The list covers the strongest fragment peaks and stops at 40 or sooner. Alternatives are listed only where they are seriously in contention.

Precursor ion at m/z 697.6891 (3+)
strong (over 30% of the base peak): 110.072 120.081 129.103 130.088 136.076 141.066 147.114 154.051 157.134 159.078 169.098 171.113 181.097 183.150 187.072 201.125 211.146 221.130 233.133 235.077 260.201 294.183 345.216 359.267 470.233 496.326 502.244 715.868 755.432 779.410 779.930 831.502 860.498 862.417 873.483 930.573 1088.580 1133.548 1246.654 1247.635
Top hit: GESM[Oxidation]LPTLSATNDYVHVLK (prob. 99%)
Mods: oxidation on M4
Matched intensity: 34%
Bonds covered: 8 of 18
Peak identities: 147.114 is y1; 129.103 is y1-H2O; 110.072 is imm H; 496.326 is y4; 1246.654 is y11; 136.076 is imm Y; 187.072 is b2; 130.088 is y1-NH3; 873.483 is y7; 359.267 is y3; 159.078 is a2; 1088.580 is y9; 260.201 is y2

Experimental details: Biological source: Saccharomyces cerevisiae. Sample conditions: material: mitochondria; genotype: wild type; method: Orbitrap Exploris 480, DDA positive mode. Protein digestion was performed with trypsin. Precursors were fragmented using HCD.